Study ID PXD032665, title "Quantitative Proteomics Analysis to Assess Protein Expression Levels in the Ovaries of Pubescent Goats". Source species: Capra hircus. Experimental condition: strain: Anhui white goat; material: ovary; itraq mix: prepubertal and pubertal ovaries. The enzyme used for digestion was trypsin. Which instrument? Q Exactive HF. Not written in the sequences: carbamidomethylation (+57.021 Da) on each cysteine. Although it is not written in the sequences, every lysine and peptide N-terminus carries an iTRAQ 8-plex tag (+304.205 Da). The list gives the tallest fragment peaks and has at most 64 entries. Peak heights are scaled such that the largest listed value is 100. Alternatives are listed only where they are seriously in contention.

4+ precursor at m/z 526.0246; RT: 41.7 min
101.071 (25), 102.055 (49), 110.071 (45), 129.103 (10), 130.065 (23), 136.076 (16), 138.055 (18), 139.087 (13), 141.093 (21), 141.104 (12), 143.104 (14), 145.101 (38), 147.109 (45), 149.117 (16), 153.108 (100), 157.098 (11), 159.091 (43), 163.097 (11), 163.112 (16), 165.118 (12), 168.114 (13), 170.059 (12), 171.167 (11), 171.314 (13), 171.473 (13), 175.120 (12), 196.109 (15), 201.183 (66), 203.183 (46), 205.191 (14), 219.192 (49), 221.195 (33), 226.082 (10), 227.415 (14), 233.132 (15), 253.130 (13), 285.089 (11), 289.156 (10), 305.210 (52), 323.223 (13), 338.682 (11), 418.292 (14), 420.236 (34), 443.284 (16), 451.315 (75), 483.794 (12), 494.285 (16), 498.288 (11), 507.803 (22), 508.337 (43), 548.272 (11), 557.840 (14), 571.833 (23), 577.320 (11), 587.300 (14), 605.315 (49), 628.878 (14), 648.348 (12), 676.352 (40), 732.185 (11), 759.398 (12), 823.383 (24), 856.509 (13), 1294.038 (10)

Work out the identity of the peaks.
y1 +K 451.315, y2 +G 508.337, b1 +D 420.236, b3 +GQ 605.315, b4 +A 676.352, b5 +M[Oxidation] 823.383, b3-H2O 587.300, a3 577.320, imm Q 101.071, imm E 102.055, imm W 159.091, cleaved tag 305.210

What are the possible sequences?
DGQAM[Oxidation]LWDLNEGK (near certain, 99%)

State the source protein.
Small ribosomal subunit protein RACK1 (TRIM52, A0A8C2NL90), residues 446 to 458 (not unique: other genes encoding it, 1).

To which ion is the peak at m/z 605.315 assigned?
The ion observed at m/z 605.315 is b3. It represents the first 3 residues (DGQ), charge 1+.

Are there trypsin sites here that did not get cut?
No, none.